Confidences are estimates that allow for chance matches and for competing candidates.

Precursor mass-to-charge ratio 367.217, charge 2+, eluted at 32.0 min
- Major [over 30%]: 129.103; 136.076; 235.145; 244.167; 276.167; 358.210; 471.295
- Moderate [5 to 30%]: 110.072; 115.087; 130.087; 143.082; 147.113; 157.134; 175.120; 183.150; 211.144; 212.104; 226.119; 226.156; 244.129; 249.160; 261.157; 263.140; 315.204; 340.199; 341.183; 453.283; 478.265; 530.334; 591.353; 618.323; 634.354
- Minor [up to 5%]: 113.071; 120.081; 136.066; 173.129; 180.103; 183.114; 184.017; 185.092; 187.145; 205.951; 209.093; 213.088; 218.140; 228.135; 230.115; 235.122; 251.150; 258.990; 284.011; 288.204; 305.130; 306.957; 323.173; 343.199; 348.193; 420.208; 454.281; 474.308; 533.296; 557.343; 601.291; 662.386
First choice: VYIPNK, 0.90; VYLPNK, 0.10
Explained intensity: 58% | Backbone bonds with an ion: 5 of 5 | Stretches of unproven order: none
Fragment assignments, taking the likeliest candidate: 129.103 y_1-H2O, 130.087 y_1-NH3, 136.076 Imm-Y, 147.113 y_1, 183.150 internal IP-CO, 211.144 internal IP, 212.104 internal PN, 235.145 a_2, 244.129 y_2-NH3, 261.157 y_2, 263.140 b_2, 340.199 y_3-H2O, 341.183 y_3-NH3, 358.210 y_3, 453.283 y_4-H2O, 471.295 y_4, 634.354 y_5

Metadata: The biological source of the sample is Homo sapiens. Protein digestion was performed with trypsin. Tandem mass spectra were obtained by HCD.